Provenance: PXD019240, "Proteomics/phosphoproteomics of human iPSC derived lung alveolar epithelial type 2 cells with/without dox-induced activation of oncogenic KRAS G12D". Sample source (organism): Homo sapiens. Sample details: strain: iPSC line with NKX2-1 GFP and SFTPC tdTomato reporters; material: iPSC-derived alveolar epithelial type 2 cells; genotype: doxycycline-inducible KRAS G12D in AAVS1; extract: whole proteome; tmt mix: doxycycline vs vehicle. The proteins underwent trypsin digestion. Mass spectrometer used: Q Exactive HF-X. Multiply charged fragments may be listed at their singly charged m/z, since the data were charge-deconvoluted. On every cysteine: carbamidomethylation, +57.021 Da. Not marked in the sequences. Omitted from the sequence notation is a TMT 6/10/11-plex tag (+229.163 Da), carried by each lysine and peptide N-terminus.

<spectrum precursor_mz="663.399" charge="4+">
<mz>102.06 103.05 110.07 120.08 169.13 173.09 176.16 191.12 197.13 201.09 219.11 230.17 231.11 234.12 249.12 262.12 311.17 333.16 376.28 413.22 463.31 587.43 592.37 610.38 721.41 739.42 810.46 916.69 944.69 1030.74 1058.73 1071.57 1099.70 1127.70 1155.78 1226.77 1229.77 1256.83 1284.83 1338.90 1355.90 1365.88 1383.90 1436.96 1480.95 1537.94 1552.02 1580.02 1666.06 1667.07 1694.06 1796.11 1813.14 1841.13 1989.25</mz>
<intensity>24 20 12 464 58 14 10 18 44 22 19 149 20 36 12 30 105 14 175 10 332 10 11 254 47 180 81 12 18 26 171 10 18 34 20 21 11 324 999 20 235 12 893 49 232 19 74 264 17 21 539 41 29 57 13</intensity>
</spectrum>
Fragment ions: y1 376.28; y2 463.31; y3 610.38; y4 739.42; y5 810.46; y7 1071.57; b1 587.43; b2 944.69; b3 1058.73; b4 1155.78; b5 1284.83; b6 1383.90; b7 1480.95; b8 1580.02; b9 1694.06; b10 1841.13; y3-H2O 592.37; y4-H2O 721.41; b6-H2O 1365.88; a2 916.69; a3 1030.74; a5 1256.83; a6 1355.90; a8 1552.02; a9 1666.06; a10 1813.14; internal VP-CO 169.13; internal AE-CO 173.09; internal FA-CO 191.12; internal VP 197.13; internal AE 201.09; internal FA 219.11; internal NF-CO 234.12; internal NF 262.12; internal PVN 311.17; internal NFA 333.16; immonium E 102.06; immonium F 120.08; intact tag 230.17; a9 13C 1667.07
Interpretation: KKNPEVPVNFAEFSK (secure, 99%)
Modified residues: only the fixed ones
Molecular formula: C112[13C]16H204N24[15N]4O31
Calculated monoisotopic mass: 2649.5665 Da
Share of listed intensity explained: 95%
Bonds covered: 14 of 14
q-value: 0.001
Order not fixed by the main ion series: none